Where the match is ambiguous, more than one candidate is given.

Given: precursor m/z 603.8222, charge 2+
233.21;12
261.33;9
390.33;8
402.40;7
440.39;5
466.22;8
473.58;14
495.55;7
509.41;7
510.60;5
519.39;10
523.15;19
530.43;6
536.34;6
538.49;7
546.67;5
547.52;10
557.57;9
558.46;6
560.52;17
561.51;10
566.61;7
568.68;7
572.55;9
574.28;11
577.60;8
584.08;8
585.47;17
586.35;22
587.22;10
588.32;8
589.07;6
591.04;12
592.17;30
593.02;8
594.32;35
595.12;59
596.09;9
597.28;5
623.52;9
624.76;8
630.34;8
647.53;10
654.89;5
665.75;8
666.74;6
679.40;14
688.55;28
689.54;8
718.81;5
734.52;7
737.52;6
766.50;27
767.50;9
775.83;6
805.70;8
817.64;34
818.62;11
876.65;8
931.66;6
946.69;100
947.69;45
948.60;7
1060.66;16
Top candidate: LFEEQSAAALK, probability 0.99
Modified residues: none
Formula: C54H87N13O18
Calculated mass: 1205.6292 Da
Precursor mass error: +0.5 ppm
Matched intensity: 44%
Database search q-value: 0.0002
Explained peaks:
233.21;12 a2
261.33;9 b2
390.33;8 b3
402.40;7 y4
440.39;5 ?
466.22;8 ?
473.58;14 y5
495.55;7 ?
509.41;7 ?
510.60;5 ?
519.39;10 b4
523.15;19 ?
530.43;6 ?
536.34;6 ?
538.49;7 ?
546.67;5 ?
547.52;10 y10 2+
557.57;9 ?
558.46;6 ?
560.52;17 y6
561.51;10 ?
566.61;7 ?
568.68;7 ?
572.55;9 ?
574.28;11 ?
577.60;8 ?
584.08;8 ?
585.47;17 ?
586.35;22 ?
587.22;10 ?
588.32;8 ?
589.07;6 ?
591.04;12 ?
592.17;30 ?
593.02;8 ?
594.32;35 ?
595.12;59 parent-H2O 2+
596.09;9 ?
597.28;5 ?
623.52;9 ?
624.76;8 ?
630.34;8 ?
647.53;10 b5
654.89;5 ?
665.75;8 ?
666.74;6 ?
679.40;14 ?
688.55;28 y7
689.54;8 y7 M+1
718.81;5 ?
734.52;7 b6
737.52;6 ?
766.50;27 ?
767.50;9 ?
775.83;6 ?
805.70;8 b7
817.64;34 y8
818.62;11 y8 M+1
876.65;8 b8
931.66;6 ?
946.69;100 y9
947.69;45 ?
948.60;7 ?
1060.66;16 b10

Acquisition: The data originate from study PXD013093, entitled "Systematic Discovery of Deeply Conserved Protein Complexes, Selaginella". Origin (species): Selaginella moellendorffii. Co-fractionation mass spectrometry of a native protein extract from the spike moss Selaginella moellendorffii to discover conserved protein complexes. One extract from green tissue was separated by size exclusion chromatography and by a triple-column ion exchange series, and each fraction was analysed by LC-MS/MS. Conditions of this sample: run type: fraction series; material: green tissue; extract: native protein extract, size exclusion chromatography; fraction: SEC fraction 12. The proteins underwent trypsin digestion. The mass spectrometer was Orbitrap Fusion Lumos. Fragments were measured at unit resolution, so match them within 0.5 m/z.